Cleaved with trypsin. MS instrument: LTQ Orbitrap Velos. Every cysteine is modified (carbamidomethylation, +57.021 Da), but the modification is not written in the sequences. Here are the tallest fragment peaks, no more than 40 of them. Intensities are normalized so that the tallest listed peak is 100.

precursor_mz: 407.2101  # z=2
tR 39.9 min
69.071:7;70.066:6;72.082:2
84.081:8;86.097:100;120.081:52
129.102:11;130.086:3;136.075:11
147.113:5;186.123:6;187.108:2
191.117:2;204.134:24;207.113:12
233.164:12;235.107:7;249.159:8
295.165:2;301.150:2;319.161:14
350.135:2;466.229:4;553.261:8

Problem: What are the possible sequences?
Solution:
1) IFSFDGK (99%)

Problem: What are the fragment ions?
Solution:
| m/z | ion |
|---|---|
| 86.097 | immonium L/I |
| 120.081 | immonium F |
| 204.134 | y2 |
| 319.161 | y3 |
| 233.164 | a2 |
| 207.113 | int(FS-CO) |
| 129.102 | y1-H2O |
| 84.081 | immonium K-NH3 |
| 553.261 | y5 |
| 235.107 | int(FS) |
| 186.123 | y2-H2O |
| 147.113 | y1 |
| 466.229 | y4 |
| 130.086 | y1-NH3 |
| 350.135 | int(SFD) |
| 301.150 | y3-H2O |
| 187.108 | y2-NH3 |

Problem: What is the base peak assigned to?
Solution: The ion immonium L/I gives the peak at m/z 86.097; it corresponds to the immonium ion of leucine or isoleucine.

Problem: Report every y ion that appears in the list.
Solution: y1, y2, y3, y4 and y5.

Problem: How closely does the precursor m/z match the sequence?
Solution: The calculated m/z is 407.2107, so the error is -1.5 ppm.

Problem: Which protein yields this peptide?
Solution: Collagen alpha-1(XVIII) chain (COL18A1, P39060), residues 1671 to 1677.